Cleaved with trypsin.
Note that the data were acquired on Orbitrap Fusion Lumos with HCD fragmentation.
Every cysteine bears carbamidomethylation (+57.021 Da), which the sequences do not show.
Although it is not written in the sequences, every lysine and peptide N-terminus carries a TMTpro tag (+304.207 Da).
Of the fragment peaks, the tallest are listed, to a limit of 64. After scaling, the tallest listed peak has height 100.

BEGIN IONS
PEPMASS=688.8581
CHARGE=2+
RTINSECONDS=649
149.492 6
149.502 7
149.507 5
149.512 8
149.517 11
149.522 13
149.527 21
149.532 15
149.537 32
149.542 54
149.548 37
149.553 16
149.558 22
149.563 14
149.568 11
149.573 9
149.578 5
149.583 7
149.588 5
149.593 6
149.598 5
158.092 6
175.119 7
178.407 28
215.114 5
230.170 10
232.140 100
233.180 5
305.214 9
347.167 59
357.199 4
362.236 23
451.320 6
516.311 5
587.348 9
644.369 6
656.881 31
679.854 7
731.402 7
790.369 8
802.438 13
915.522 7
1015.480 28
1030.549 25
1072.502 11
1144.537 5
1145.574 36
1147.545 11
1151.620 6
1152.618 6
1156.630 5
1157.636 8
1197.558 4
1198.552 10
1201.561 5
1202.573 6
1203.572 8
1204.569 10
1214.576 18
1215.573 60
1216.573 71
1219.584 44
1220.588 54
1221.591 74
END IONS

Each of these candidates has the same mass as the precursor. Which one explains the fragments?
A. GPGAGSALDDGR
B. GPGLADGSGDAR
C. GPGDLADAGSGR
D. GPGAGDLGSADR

A, i.e. GPGAGSALDDGR.

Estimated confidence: confident
Matched peaks: 158.092 is y1-NH3; 175.119 is y1; 215.114 is y2-NH3; 232.140 is y2; 305.214 is intact tag; 347.167 is y3; 362.236 is b1; 516.311 is b3; 587.348 is b4; 644.369 is b5; 679.854 is prec-H2O++; 731.402 is b6; 790.369 is y8; 802.438 is b7; 915.522 is b8; 1015.480 is y11; 1030.549 is b9; 1145.574 is b10